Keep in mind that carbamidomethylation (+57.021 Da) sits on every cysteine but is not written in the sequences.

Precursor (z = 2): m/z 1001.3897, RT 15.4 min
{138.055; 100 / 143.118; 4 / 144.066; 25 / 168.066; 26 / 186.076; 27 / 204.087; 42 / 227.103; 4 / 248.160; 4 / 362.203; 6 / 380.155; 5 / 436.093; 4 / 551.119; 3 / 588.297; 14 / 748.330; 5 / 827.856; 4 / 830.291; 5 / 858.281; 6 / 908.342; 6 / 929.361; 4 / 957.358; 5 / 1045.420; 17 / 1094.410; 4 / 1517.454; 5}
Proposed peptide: AVCCDDHVHCCPENTK (probable)
Modifications: only the fixed ones | Calculated monoisotopic mass: 2000.7597 Da | Intensity explained: 27% | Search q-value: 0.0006 | Order taken from the database: A1-H7, P12-E13, T15-K16
Matched peaks: 248.16 -> y2+ +TK | 362.20 -> y3+ +N | 588.30 -> y5+ +PE | 748.33 -> y6+ +C | 908.34 -> y7+ +C | 1045.42 -> y8+ +H | 858.28 -> b7+ | 957.36 -> b8+ +V | 1094.41 -> b9+ +H | 143.12 -> a2+ | 830.29 -> a7+ | 929.36 -> a8+ | 436.09 -> CCD internal | 551.12 -> CCDD internal

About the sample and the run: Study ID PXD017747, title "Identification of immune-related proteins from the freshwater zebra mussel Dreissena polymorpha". Sample organism: Dreissena polymorpha. The protein sample was treated with trypsin for digestion. The instrument used was Q Exactive HF.